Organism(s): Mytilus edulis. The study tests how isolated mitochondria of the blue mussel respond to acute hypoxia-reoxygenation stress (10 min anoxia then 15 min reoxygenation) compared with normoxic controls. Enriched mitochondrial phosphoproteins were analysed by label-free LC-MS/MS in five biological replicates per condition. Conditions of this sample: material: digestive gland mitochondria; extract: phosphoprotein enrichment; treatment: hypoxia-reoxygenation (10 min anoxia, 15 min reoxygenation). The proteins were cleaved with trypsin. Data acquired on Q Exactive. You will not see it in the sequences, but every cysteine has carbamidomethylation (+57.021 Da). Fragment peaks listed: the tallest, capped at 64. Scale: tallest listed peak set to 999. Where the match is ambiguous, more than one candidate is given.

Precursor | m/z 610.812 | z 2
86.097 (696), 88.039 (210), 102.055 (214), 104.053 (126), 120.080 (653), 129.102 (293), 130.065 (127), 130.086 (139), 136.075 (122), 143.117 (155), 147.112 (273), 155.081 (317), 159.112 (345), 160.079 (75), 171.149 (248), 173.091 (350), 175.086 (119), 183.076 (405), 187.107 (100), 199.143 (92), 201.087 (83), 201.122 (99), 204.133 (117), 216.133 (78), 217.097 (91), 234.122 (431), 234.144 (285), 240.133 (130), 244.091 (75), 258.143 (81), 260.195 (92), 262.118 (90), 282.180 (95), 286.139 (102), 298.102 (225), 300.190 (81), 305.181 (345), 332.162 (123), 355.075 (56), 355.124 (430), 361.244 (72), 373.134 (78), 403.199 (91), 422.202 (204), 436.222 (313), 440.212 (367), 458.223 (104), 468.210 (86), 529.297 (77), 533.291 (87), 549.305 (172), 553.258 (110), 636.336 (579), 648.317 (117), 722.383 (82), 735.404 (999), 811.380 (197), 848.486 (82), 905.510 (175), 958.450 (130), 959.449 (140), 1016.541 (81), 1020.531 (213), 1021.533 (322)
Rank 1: EADGIVSLMASK 0.99
Calculated mass: 1219.6118 Da
Explained intensity: 61%
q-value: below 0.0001
Measured neutral mass: 1219.609 Da
Order not shown by the fragments: E1-A2
Ions assigned:
735.404,y7
86.097,imm(L/I)
636.336,y6
355.124,b4-H2O
183.076,b2-H2O
173.091,a2
305.181,y3
159.112,int(VS-CO)
436.222,y4
129.102,y1-H2O
234.144,y2
147.112,y1
298.102,b3-H2O
102.055,a1
1020.531,y10
88.039,imm(D)
905.510,y9
549.305,y5
130.086,y1-NH3
104.053,imm(M)
332.162,int(SLM)
286.139,int(DGI)
187.107,int(VS)
201.122,int(SL)
282.180,int(IVS-H2O)
403.199,int(SLMA)
468.210,b5-H2O
201.087,b2
848.486,y8
300.190,int(IVS)
216.133,y2-H2O
373.134,b4
244.091,int(ADG)